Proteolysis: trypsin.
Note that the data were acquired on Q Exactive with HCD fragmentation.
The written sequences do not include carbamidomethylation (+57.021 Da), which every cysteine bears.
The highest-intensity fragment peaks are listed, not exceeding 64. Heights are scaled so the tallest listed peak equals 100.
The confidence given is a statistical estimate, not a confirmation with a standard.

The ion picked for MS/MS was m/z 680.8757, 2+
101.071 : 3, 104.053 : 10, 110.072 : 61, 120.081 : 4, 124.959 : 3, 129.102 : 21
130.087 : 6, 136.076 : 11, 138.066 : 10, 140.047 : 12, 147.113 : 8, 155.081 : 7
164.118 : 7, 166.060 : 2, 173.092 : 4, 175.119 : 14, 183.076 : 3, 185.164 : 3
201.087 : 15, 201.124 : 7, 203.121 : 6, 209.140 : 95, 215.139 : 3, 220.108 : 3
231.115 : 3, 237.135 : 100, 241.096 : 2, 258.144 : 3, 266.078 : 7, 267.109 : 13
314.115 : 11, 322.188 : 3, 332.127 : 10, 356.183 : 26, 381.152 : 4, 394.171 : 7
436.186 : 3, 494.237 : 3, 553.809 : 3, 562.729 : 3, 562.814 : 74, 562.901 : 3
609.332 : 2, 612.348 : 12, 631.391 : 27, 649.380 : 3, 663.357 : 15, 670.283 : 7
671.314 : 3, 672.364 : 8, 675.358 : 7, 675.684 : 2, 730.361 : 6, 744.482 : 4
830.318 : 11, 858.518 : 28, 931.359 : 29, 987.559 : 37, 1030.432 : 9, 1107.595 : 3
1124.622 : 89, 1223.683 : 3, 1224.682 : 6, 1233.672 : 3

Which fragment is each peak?
y1+ +R = 175.12, y2+ +F = 322.19, y5+ +PLV = 631.39, y6+ +L = 744.48, y7+ +N = 858.52, y8+ +E = 987.56, y9+ +H = 1124.62, y9++ = 562.81, y10+ +V = 1223.68, y10++ = 612.35, b2+ +HV = 237.14, b6+ = 730.36, y9-NH3+ = 1107.60, y9-H2O++ = 553.81, b3-H2O+ = 356.18, a2+ = 209.14, prec-NH3++ = 672.36, internal HE = 267.11, internal HEN = 381.15, internal HENL = 494.24, imm. H = 110.07, imm. F = 120.08

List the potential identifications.
HVHENLPLVFR
Certainty: 0.99